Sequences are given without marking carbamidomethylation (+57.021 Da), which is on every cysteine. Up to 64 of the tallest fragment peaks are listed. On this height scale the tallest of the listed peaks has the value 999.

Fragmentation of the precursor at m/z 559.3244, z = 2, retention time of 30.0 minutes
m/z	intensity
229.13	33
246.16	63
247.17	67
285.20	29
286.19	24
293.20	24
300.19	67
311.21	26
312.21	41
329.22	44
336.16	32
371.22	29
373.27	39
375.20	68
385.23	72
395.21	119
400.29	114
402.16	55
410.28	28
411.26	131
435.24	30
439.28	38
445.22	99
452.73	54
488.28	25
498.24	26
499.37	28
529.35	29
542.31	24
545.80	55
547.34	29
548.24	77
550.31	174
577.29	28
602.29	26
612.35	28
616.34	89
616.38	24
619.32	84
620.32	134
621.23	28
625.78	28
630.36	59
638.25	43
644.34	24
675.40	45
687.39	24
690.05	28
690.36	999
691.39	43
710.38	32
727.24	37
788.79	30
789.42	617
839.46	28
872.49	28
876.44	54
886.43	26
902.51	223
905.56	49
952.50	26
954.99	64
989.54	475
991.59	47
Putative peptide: KSIVAMLEAR
Est. probability: 0.99
PTMs: none | Elemental formula: C48H88N14O14S | Theoretical neutral mass: 1116.6325 Da | Matched intensity: 62% | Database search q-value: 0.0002
Fragment matches:
| m/z | ion |
|---|---|
| 246.16 | y2 |
| 488.28 | y4 |
| 619.32 | y5 |
| 690.36 | y6 |
| 789.42 | y7 |
| 395.21 | y7^2+ |
| 902.51 | y8 |
| 989.54 | y9 |
| 329.22 | b3 |
| 630.36 | b6 |
| 872.49 | b8 |
| 229.13 | y2-17 |
| 602.29 | y5-17 |
| 311.21 | b3-18 |
| 410.28 | b4-18 |
| 411.26 | b4-17 |
| 612.35 | b6-18 |
| 550.31 | precursor-18^2+ |
| 300.19 | int(SIV) |

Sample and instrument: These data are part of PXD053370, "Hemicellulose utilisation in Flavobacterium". Species of origin: Flavobacterium sp. F52. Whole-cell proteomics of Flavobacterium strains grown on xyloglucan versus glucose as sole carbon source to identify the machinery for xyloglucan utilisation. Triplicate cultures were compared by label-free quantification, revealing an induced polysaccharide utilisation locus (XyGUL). Sample conditions: strain: DSM2064 (UW101); material: whole cells; medium: minimal A medium with xyloglucan. Digestion protease: trypsin. For these measurements the instrument was Orbitrap Fusion.